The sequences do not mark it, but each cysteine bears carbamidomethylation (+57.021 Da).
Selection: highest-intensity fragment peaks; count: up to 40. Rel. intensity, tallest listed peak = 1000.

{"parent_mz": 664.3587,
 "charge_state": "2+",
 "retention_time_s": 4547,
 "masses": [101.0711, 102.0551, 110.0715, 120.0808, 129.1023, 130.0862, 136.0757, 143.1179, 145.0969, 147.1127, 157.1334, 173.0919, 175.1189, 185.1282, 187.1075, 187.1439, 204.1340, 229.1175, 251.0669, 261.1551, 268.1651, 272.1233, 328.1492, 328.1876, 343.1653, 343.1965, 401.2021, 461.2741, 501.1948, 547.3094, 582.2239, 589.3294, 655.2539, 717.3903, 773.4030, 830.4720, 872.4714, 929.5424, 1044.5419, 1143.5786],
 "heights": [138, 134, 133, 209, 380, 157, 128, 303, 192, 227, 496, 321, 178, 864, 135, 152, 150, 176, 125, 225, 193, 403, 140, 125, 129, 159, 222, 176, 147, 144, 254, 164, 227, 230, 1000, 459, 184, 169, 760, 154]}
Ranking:
1) IAVGDVPETIEGK - confident
Mods: none | Formula: C58H98N14O21 | Precursor error: -0.2 ppm | Bond coverage: 6 of 12 | Source protein: Uncharacterized protein (D9Q98_010421, A0A9D4YYZ8) | Protein positions: 304-316 | Taxon: Chlorella vulgaris | Measured neutral mass: 1326.703 Da
Fragment ions:
102.0551: Imm-E
129.1023: y1-H2O
130.0862: y1-NH3
147.1127: y1
157.1334: a2
185.1282: b2
187.1075: y2-NH3
204.1340: y2
272.1233: internal VGD
328.1492: internal PET
401.2021: internal TIEG
547.3094: y5
773.4030: y7
872.4714: y8
1143.5786: y11

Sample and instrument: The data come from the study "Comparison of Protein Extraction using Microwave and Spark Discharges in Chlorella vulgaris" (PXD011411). Species: Chlorella vulgaris. Pellets bead-homogenised in TRIS/NaCl/TCEP buffer with CHAPS rinse; acetone precipitation, TCEP reduction, iodoacetamide alkylation, trypsin digestion, C18 stage-tip desalting; nano-LC reversed-phase C18 245 min gradient on Q Exactive, DDA Top10 HCD, label-free. Sample details: material: whole cells; treatment: spark discharge; extract: pellet; time: directly processed. The proteins were cleaved with trypsin. Recorded with HCD fragmentation (instrument: Q Exactive).